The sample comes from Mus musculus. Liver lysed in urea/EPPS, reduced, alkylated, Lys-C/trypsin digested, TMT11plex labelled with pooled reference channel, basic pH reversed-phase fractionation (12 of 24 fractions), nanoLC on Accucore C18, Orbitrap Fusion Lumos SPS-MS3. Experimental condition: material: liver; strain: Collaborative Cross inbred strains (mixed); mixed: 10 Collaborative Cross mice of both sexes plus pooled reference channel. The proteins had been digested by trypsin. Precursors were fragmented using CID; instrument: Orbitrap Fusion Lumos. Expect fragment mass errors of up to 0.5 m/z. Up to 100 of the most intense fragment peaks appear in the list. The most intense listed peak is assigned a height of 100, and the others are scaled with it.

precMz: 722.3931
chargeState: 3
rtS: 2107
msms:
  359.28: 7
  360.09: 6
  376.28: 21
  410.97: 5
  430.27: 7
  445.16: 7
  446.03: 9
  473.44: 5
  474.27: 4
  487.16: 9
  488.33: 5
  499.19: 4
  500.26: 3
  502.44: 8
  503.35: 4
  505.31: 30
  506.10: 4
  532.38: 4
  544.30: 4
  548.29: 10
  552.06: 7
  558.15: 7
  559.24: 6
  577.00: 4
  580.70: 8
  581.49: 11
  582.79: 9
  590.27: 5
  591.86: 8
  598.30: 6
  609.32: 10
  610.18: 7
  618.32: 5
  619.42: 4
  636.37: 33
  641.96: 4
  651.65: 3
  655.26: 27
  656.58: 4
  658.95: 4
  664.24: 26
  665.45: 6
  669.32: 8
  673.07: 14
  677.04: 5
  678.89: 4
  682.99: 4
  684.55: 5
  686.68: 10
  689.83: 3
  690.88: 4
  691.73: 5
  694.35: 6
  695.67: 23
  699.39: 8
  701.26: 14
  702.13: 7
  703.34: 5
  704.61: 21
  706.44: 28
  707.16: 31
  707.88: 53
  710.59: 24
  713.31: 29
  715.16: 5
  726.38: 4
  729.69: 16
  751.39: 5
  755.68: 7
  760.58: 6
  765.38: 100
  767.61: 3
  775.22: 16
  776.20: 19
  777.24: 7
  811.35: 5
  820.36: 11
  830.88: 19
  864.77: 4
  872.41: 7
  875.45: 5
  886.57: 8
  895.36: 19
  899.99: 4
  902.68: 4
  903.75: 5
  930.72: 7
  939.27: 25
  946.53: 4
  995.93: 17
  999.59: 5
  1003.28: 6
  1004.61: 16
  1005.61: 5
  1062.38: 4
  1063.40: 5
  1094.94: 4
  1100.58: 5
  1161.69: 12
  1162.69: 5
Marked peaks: 376.28: y1, 430.27: b2, 487.16: b3 or y2-H2O, 505.31: y2, 548.29: b9(2+), 582.79: b10-H2O(2+), 636.37: y3, 664.24: y9(2+) or b11-H2O(2+), 707.16: y4 or y10(2+), 765.38: b13(2+), 820.36: y5, 830.88: b14(2+) or y13-H2O(2+), 895.36: b15(2+)
Proposed peptide: (+229.16)-SIGPAPSQQSYLAMEK(+229.16)
Conf.: 99%
Chemical formula: C90[13C]8H159N21[15N]2O29S
Monoisotopic mass: 2164.1604 Da
Explained intensity: 30%
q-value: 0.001
Protein's organism: Mus musculus
Neutral mass: 2164.157 Da
Specificity: one end was not made by the enzyme